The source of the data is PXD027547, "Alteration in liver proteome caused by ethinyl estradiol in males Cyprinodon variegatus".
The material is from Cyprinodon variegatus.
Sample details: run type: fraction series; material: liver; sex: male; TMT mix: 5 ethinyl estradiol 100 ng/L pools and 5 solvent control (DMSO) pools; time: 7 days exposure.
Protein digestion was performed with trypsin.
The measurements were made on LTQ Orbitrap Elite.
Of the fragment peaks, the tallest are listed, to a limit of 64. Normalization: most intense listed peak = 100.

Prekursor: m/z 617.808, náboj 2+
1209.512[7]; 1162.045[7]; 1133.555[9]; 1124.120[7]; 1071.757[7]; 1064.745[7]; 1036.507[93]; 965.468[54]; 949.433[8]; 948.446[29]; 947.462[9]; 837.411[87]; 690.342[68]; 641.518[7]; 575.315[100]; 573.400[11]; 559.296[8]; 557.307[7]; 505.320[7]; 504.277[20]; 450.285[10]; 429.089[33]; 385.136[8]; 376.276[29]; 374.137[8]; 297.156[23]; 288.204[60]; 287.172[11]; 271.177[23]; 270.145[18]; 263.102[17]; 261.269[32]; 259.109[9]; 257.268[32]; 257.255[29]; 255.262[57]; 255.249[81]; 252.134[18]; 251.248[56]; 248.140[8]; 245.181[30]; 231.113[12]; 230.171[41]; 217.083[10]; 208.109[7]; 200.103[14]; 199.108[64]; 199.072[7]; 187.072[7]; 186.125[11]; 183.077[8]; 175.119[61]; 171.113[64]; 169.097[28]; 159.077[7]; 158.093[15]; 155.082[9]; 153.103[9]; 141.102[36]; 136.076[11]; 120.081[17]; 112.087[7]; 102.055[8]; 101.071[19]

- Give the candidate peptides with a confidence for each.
  TPAQFDASELR
Confidence: very high
Could also be: none in contention

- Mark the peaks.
  y1 175.119; y2 288.204; y4 504.277; y5 575.315; y6 690.342; y7 837.411; y8 965.468; y9 1036.507; y10 1133.555; b2 199.108; b3 270.145; y1-NH3 158.093; y2-NH3 271.177; y5-H2O 557.307; y8-H2O 947.462; y8-NH3 948.446; b3-H2O 252.134; a2 171.113; int PA-CO 141.102; int AS 159.077; int PA 169.097; int DA 187.072; int SE-H2O 199.072; int AQ 200.103; int SE 217.083; int FD 263.102; int PAQ 297.156; immonium Q 101.071; immonium E 102.055; immonium R-NH3 112.087; immonium F 120.081

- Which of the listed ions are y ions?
  y1, y2, y4, y5, y6, y7, y8, y9 and y10.